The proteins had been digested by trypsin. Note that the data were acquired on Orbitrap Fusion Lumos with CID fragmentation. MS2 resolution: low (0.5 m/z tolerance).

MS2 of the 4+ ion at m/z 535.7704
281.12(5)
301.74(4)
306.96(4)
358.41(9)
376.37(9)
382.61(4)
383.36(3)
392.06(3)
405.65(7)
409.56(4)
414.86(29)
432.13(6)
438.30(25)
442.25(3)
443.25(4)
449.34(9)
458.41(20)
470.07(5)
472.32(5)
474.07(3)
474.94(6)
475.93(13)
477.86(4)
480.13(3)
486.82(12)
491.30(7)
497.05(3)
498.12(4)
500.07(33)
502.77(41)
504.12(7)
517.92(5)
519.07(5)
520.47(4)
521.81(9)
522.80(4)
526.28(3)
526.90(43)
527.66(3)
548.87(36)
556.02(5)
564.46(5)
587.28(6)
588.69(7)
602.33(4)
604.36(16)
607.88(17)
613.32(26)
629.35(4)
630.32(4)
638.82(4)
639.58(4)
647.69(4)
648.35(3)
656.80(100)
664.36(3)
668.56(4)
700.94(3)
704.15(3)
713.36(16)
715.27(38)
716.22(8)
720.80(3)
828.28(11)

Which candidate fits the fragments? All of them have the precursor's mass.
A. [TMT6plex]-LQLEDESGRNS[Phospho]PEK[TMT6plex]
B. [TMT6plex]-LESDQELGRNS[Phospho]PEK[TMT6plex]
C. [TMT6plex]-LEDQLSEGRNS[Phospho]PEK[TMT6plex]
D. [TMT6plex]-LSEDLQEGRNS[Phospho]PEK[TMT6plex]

Choice C, [TMT6plex]-LEDQLSEGRNS[Phospho]PEK[TMT6plex]. b and y ions with a match: 12 for A, 9 for B, 18 for C and 10 for D.

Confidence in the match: firm
What each peak is: y9++ = 656.80 | b4 = 715.27 | y7++ = 548.87 | y7-H3PO4++ = 500.07 | b5++ = 414.86 | y8++ = 613.32 | y9+++ = 438.30 | b6++ = 458.41 | y9-H3PO4++ = 607.88 | y8-H2O++ = 604.36 | y10++ = 713.36 | y10+++ = 475.93 | b5 = 828.28 | y1 = 376.37 | b4 iso1 = 716.22 | b3 = 587.28 | b2 = 472.32 | y3 = 602.33 | b11-H3PO4++ = 720.80